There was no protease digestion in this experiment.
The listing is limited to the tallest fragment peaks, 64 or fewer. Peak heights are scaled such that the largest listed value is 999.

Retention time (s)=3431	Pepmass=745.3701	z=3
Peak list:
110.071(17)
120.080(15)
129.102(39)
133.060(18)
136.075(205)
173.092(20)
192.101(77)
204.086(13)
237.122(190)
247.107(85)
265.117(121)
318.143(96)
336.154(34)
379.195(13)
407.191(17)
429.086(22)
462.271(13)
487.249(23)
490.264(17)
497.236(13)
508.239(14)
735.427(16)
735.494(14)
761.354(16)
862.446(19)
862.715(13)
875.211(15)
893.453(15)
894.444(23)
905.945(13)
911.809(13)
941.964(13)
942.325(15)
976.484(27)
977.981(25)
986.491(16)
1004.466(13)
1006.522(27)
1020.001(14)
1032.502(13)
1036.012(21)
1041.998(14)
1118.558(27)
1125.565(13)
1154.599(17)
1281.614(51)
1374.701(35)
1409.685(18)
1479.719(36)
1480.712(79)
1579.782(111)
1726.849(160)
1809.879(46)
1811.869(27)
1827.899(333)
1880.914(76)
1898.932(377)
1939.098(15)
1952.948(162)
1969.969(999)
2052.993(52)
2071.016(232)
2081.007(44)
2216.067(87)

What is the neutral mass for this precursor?
That works out to 2233.088 Da: (m/z − 1.00728) × 3.

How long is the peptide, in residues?
Length: 20 residues.

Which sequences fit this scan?
YTAATFVAQYTKQKWEAGGN
Certainty: 99%

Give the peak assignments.
imm. F at 120.080, y1 at 133.060, imm. Y at 136.075, int TA at 173.092, a2 at 237.122, b2 at 265.117, y4 at 318.143, b3 at 336.154, a4 at 379.195, b4 at 407.191, b5 at 508.239, y7 at 761.354, y16-NH3(2+) at 905.945, y18-H2O(2+) at 976.484, y19(2+) at 1036.012, y10 at 1118.558, y11 at 1281.614, y12 at 1409.685, y13 at 1480.712, y14 at 1579.782, y15 at 1726.849, y16-H2O at 1809.879, y16 at 1827.899, y17-H2O at 1880.914, y17 at 1898.932, y18-NH3 at 1952.948, y18 at 1969.969, y19-H2O at 2052.993, y19 at 2071.016

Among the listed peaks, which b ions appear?
b2, b3, b4 and b5.

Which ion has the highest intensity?
m/z 1969.969 = y18; the last 18 residues (AATFVAQYTKQKWEAGGN), charge 1+.